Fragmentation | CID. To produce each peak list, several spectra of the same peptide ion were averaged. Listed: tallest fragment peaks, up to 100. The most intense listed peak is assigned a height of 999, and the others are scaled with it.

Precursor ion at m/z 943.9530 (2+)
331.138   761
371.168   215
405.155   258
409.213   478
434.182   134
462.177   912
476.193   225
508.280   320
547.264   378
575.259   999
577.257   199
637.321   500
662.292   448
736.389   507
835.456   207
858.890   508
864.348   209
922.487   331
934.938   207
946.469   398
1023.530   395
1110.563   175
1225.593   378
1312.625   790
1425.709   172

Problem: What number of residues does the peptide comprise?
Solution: Residue count: 17.

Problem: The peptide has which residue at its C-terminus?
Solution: Residue: arginine (R).

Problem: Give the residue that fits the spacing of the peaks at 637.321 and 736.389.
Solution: Spacing 99.068 -> valine (V), residue mass 99.068.

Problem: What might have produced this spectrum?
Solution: AVC(cam)MISN(deam)STSVVEVFSR
Posterior probability: 0.99

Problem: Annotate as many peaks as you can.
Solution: b3 = 331.138, internal-C(cam)MI = 405.155, y3 = 409.213, a4 = 434.182, b4 = 462.177, y4 = 508.280, a5 = 547.264, b5 = 575.259, y5 = 637.321, b6 = 662.292, y6 = 736.389, y7 = 835.456, y15^2 = 858.890, b8 = 864.348, y8 = 922.487, precursor-H2O^2 = 934.938, y9 = 1023.530, y10 = 1110.563, y11 = 1225.593, y12 = 1312.625, y13 = 1425.709